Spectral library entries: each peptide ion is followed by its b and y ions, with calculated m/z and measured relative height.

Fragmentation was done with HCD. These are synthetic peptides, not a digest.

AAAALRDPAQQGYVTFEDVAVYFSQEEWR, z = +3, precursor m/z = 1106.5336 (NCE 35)
Peak: 143.081 / 132 (b(2))
Peak: 175.119 / 560 (y(1))
Peak: 214.119 / 212 (b(3))
Peak: 285.156 / 186 (b(4))
Peak: 361.198 / 625 (y(2))
Peak: 398.240 / 59 (b(5))
Peak: 419.233 / 47 (b(9)++)
Peak: 483.262 / 126 (b(10)++)
Peak: 490.241 / 282 (y(3))
Peak: 547.291 / 104 (b(11)++)
Peak: 554.341 / 268 (b(6))
Peak: 575.802 / 347 (b(12)++)
Peak: 619.283 / 135 (y(4))
Peak: 657.333 / 101 (b(13)++)
Peak: 669.368 / 502 (b(7))
Peak: 747.342 / 165 (y(5))
Peak: 757.392 / 240 (b(15)++)
Peak: 766.421 / 91 (b(8))
Peak: 834.374 / 503 (y(6))
Peak: 837.458 / 422 (b(9))
Peak: 965.516 / 536 (b(10))
Peak: 981.442 / 592 (y(7))
Peak: 1093.575 / 240 (b(11))
Peak: 1144.506 / 999 (y(8))
Peak: 1150.596 / 417 (b(12))
Peak: 1243.574 / 468 (y(9))
Peak: 1313.660 / 310 (b(13))
Peak: 1314.611 / 686 (y(10))
Peak: 1412.728 / 332 (b(14))
Peak: 1413.680 / 296 (y(11))
Peak: 1513.776 / 98 (b(15))
Peak: 1528.707 / 118 (y(12))
Peak: 1905.865 / 71 (y(15))

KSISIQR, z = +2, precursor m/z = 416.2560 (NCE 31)
Peak: 175.119 / 191 (y(1))
Peak: 216.134 / 42 (b(2))
Peak: 303.178 / 45 (y(2))
Peak: 329.218 / 11 (b(3))
Peak: 352.208 / 8 (y(6)++)
Peak: 416.250 / 260 (b(4))
Peak: 416.262 / 260 (y(3))
Peak: 503.294 / 324 (y(4))
Peak: 616.378 / 379 (y(5))
Peak: 703.410 / 999 (y(6))

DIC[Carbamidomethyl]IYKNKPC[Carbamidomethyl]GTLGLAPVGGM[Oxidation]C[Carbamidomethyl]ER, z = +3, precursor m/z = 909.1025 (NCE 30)
Peak: 175.119 / 117 (y(1))
Peak: 229.118 / 178 (b(2))
Peak: 389.149 / 676 (b(3))
Peak: 461.199 / 249 (y(8)++)
Peak: 496.718 / 89 (y(9)++)
Peak: 502.233 / 175 (b(4))
Peak: 665.296 / 82 (b(5))
Peak: 725.271 / 180 (y(6))
Peak: 782.387 / 70 (b(13)++)
Peak: 824.339 / 101 (y(7))
Peak: 867.439 / 100 (b(15)++)
Peak: 909.937 / 599 (y(17)++)
Peak: 921.392 / 999 (y(8))
Peak: 992.429 / 323 (y(9))
Peak: 1031.005 / 90 (y(19)++)
Peak: 1035.529 / 109 (b(8))
Peak: 1105.513 / 126 (y(10))
Peak: 1112.537 / 120 (y(20)++)
Peak: 1162.534 / 246 (y(11))

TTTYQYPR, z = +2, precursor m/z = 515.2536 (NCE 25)
Peak: 175.119 / 18 (y(1))
Peak: 203.103 / 392 (b(2))
Peak: 272.172 / 131 (y(2))
Peak: 282.150 / 13 (y(4)++)
Peak: 304.150 / 25 (b(3))
Peak: 363.682 / 45 (y(5)++)
Peak: 414.206 / 120 (y(6)++)
Peak: 435.235 / 230 (y(3))
Peak: 464.730 / 59 (y(7)++)
Peak: 467.214 / 24 (b(4))
Peak: 563.294 / 370 (y(4))
Peak: 595.272 / 15 (b(5))
Peak: 726.357 / 415 (y(5))
Peak: 758.336 / 10 (b(6))
Peak: 827.405 / 999 (y(6))
Peak: 855.388 / 2 (b(7))
Peak: 928.452 / 43 (y(7))

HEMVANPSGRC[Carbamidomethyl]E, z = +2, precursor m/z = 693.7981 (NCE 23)
Peak: 267.109 / 999 (b(2))
Peak: 308.091 / 34 (y(2))
Peak: 398.149 / 269 (b(3))
Peak: 497.218 / 495 (b(4))
Peak: 521.214 / 46 (y(4))
Peak: 540.256 / 90 (b(10)++)
Peak: 568.255 / 300 (b(5))
Peak: 608.246 / 51 (y(5))
Peak: 620.271 / 110 (b(11)++)
Peak: 625.269 / 90 (y(11)++)
Peak: 682.298 / 499 (b(6))
Peak: 705.298 / 868 (y(6))
Peak: 779.350 / 17 (b(7))
Peak: 819.341 / 425 (y(7))
Peak: 866.383 / 29 (b(8))
Peak: 890.378 / 653 (y(8))
Peak: 923.404 / 24 (b(9))
Peak: 989.447 / 382 (y(9))
Peak: 1079.505 / 24 (b(10))
Peak: 1120.487 / 988 (y(10))
Peak: 1249.530 / 324 (y(11))

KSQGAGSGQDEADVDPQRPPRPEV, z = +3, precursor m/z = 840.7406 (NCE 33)
Peak: 216.134 / 28 (b(2))
Peak: 344.182 / 27 (y(3))
Peak: 344.193 / 27 (b(3))
Peak: 489.778 / 11 (y(8)++)
Peak: 529.273 / 15 (b(6))
Peak: 538.304 / 999 (y(9)++)
Peak: 595.817 / 30 (y(10)++)
Peak: 616.305 / 13 (b(7))
Peak: 645.352 / 165 (y(11)++)
Peak: 673.326 / 9 (b(8))
Peak: 694.388 / 100 (y(6))
Peak: 702.865 / 22 (y(12)++)
Peak: 738.384 / 39 (y(13)++)
Peak: 802.905 / 96 (y(14)++)
Peak: 860.418 / 36 (y(15)++)
Peak: 913.917 / 17 (b(18)++)
Peak: 916.412 / 27 (b(10))
Peak: 924.448 / 16 (y(16)++)
Peak: 952.958 / 51 (y(17)++)
Peak: 996.474 / 26 (y(18)++)
Peak: 1024.985 / 80 (y(19)++)
Peak: 1045.454 / 10 (b(11))
Peak: 1060.504 / 30 (y(20)++)
Peak: 1075.601 / 119 (y(9))
Peak: 1089.015 / 116 (y(21)++)
Peak: 1089.020 / 116 (b(21)++)
Peak: 1153.044 / 26 (y(22)++)
Peak: 1196.560 / 91 (y(23)++)
Peak: 1231.519 / 26 (b(13))
Peak: 1445.614 / 25 (b(15))

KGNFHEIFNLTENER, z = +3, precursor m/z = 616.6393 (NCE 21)
Peak: 175.119 / 37 (y(1))
Peak: 324.651 / 58 (y(5)++)
Peak: 357.172 / 274 (b(6)++)
Peak: 381.193 / 69 (y(6)++)
Peak: 413.714 / 334 (b(7)++)
Peak: 418.204 / 54 (y(3))
Peak: 487.248 / 337 (b(8)++)
Peak: 511.749 / 50 (y(8)++)
Peak: 544.270 / 653 (b(9)++)
Peak: 547.247 / 247 (y(4))
Peak: 584.294 / 76 (b(5))
Peak: 600.812 / 901 (b(10)++)
Peak: 648.295 / 999 (y(5))
Peak: 651.336 / 183 (b(11)++)
Peak: 713.337 / 76 (b(6))
Peak: 715.857 / 55 (b(12)++)
Peak: 761.379 / 223 (y(6))
Peak: 826.421 / 61 (b(7))
Peak: 837.400 / 62 (b(14)++)
Peak: 860.408 / 167 (y(14)++)
Peak: 875.422 / 366 (y(7))
Peak: 973.489 / 65 (b(8))
Peak: 1022.490 / 241 (y(8))
Peak: 1087.532 / 72 (b(9))

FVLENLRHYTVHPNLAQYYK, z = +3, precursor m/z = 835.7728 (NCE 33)
Peak: 147.113 / 475 (y(1))
Peak: 247.144 / 303 (b(2))
Peak: 310.176 / 359 (y(2))
Peak: 473.239 / 164 (y(3))
Peak: 498.761 / 97 (y(8)++)
Peak: 567.291 / 168 (y(9)++)
Peak: 637.338 / 212 (b(10)++)
Peak: 672.335 / 143 (y(5))
Peak: 686.872 / 123 (b(11)++)
Peak: 755.402 / 274 (b(12)++)
Peak: 817.410 / 127 (y(13)++)
Peak: 860.950 / 138 (b(14)++)
Peak: 899.462 / 149 (y(7))
Peak: 917.492 / 128 (b(15)++)
Peak: 953.010 / 343 (b(16)++)
Peak: 996.515 / 999 (y(8))
Peak: 1009.024 / 220 (y(16)++)
Peak: 1009.558 / 150 (b(8))
Peak: 1017.039 / 636 (b(17)++)
Peak: 1098.571 / 263 (b(18)++)
Peak: 1130.087 / 192 (y(18)++)
Peak: 1133.574 / 113 (y(9))
Peak: 1372.737 / 458 (b(11))
Peak: 1509.796 / 224 (b(12))

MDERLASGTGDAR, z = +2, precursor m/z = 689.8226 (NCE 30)
Peak: 175.119 / 42 (y(1))
Peak: 246.156 / 738 (y(2))
Peak: 247.075 / 10 (b(2))
Peak: 502.268 / 76 (y(10)++)
Peak: 532.218 / 23 (b(4))
Peak: 566.789 / 999 (y(11)++)
Peak: 576.274 / 15 (y(6))
Peak: 663.306 / 36 (y(7))
Peak: 734.343 / 45 (y(8))
Peak: 847.427 / 29 (y(9))
Peak: 1133.489 / 371 (b(11))
Peak: 1204.526 / 11 (b(12))

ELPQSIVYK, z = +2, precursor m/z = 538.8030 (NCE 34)
Peak: 147.113 / 163 (y(1))
Peak: 243.134 / 72 (b(2))
Peak: 310.176 / 200 (y(2))
Peak: 417.740 / 999 (y(7)++)
Peak: 522.329 / 49 (y(4))
Peak: 609.361 / 315 (y(5))
Peak: 737.419 / 191 (y(6))
Peak: 834.472 / 525 (y(7))

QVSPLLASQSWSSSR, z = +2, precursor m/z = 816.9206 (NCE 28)
Peak: 175.119 / 32 (y(1))
Peak: 228.134 / 393 (b(2))
Peak: 262.151 / 34 (y(2))
Peak: 315.166 / 314 (b(3))
Peak: 349.183 / 82 (y(3))
Peak: 436.215 / 137 (y(4))
Peak: 525.303 / 53 (b(5))
Peak: 622.294 / 98 (y(5))
Peak: 638.387 / 67 (b(6))
Peak: 659.841 / 455 (y(12)++)
Peak: 703.357 / 232 (y(13)++)
Peak: 709.326 / 216 (y(6))
Peak: 837.385 / 182 (y(7))
Peak: 924.417 / 708 (y(8))
Peak: 995.454 / 999 (y(9))
Peak: 1108.538 / 466 (y(10))
Peak: 1221.622 / 93 (y(11))
Peak: 1318.675 / 681 (y(12))
Peak: 1405.707 / 532 (y(13))

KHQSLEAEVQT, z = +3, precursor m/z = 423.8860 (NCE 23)
Peak: 120.066 / 548 (y(1))
Peak: 248.124 / 40 (y(2))
Peak: 266.161 / 39 (b(2))
Peak: 297.672 / 95 (b(5)++)
Peak: 362.193 / 66 (b(6)++)
Peak: 394.220 / 43 (b(3))
Peak: 397.711 / 90 (b(7)++)
Peak: 462.233 / 999 (b(8)++)
Peak: 481.252 / 27 (b(4))
Peak: 511.767 / 633 (b(9)++)
Peak: 575.796 / 180 (b(10)++)
Peak: 594.336 / 52 (b(5))
Peak: 723.378 / 66 (b(6))
Peak: 794.416 / 50 (b(7))
Peak: 923.458 / 359 (b(8))
Peak: 1022.527 / 77 (b(9))

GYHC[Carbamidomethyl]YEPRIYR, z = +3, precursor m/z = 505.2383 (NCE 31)
Peak: 175.119 / 73 (y(1))
Peak: 221.092 / 15 (b(2))
Peak: 338.182 / 15 (y(2))
Peak: 352.714 / 999 (y(5)++)
Peak: 358.151 / 102 (b(3))
Peak: 417.235 / 10 (y(6)++)
Peak: 451.266 / 17 (y(3))
Peak: 498.767 / 148 (y(7)++)
Peak: 518.182 / 25 (b(4))
Peak: 578.782 / 659 (y(8)++)
Peak: 647.311 / 402 (y(9)++)
Peak: 681.245 / 10 (b(5))
Peak: 704.420 / 11 (y(5))
Peak: 810.288 / 73 (b(6))